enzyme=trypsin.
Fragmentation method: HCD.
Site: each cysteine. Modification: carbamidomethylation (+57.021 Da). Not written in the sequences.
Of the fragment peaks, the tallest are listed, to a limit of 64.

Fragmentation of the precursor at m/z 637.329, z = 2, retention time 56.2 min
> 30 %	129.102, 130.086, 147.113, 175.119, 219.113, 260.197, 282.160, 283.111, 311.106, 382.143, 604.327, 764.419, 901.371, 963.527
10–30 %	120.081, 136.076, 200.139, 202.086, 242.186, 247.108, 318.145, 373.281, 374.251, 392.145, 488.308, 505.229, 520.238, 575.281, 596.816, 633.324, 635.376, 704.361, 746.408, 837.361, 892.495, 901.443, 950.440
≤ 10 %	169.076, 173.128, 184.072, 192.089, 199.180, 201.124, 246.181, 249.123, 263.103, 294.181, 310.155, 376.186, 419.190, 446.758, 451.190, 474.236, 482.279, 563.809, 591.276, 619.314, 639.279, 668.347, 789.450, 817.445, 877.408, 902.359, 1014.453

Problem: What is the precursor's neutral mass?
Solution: With 1.00728 as the proton mass, (m/z − 1.00728) × 2 = 1272.643 Da.

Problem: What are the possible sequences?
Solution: M[Oxidation]YAKEFDLLK (prob. 0.99)

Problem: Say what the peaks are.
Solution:
immonium F	120.081
y1-H2O	129.102
y1-NH3	130.086
immonium Y	136.076
y1	147.113
int AK	200.139
y2-H2O	242.186
b2-CH4SO	247.108
y2	260.197
int FD	263.103
a2	283.111
b2	311.106
b3-CH4SO	318.145
y3	373.281
int FDL	376.186
b3	382.143
int EFD	392.145
y7++	446.758
b7++	451.190
y8++	482.279
y4	488.308
int EFDL	505.229
int KEFD	520.238
y9++	563.809
b5-CH4SO	575.281
y5	635.376
b5	639.279
y6-H2O	746.408
y6	764.419
b7	901.371
b8	1014.453